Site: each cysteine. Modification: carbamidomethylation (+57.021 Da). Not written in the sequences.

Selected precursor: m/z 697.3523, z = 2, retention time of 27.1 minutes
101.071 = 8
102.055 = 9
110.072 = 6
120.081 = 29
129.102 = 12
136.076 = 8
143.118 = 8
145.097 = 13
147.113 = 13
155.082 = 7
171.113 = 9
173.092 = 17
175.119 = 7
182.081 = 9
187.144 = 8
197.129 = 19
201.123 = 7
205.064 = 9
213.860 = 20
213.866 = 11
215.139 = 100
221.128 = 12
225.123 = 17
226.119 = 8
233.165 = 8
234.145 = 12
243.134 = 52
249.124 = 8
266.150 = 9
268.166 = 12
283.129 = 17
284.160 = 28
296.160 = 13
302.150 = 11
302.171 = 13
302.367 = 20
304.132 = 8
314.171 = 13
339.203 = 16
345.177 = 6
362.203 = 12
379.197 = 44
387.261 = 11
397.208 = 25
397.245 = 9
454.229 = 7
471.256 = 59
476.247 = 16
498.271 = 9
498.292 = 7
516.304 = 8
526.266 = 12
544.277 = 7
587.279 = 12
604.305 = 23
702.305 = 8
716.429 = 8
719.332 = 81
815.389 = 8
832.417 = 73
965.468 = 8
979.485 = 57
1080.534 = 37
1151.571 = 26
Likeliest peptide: ELATFLDQNQSK 50%; ELATFIDQNQSK 50%
Observed mass: 1392.690 Da
Fragment ions, taking the likeliest candidate:
| m/z | ion |
|---|---|
| 147.113 | y1 |
| 234.145 | y2 |
| 362.203 | y3 |
| 476.247 | y4 |
| 604.305 | y5 |
| 719.332 | y6 |
| 832.417 | y7 |
| 979.485 | y8 |
| 1080.534 | y9 |
| 1151.571 | y10 |
| 243.134 | b2 |
| 314.171 | b3 |
| 129.102 | y1-H2O |
| 345.177 | y3-NH3 |
| 587.279 | y5-NH3 |
| 702.305 | y6-NH3 |
| 815.389 | y7-NH3 |
| 225.123 | b2-H2O |
| 296.160 | b3-H2O |
| 397.208 | b4-H2O |
| 544.277 | b5-H2O |
| 102.055 | a1 |
| 215.139 | a2 |
| 145.097 | internal AT-CO |
| 155.082 | internal AT-H2O |
| 173.092 | internal AT |
| 221.128 | internal TF-CO |
| 249.124 | internal TF |
| 101.071 | imm. Q |
| 120.081 | imm. F |

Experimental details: Species of origin: Legionella pneumophila. The protease used was trypsin. Acquisition details: instrument Q Exactive, fragmentation HCD.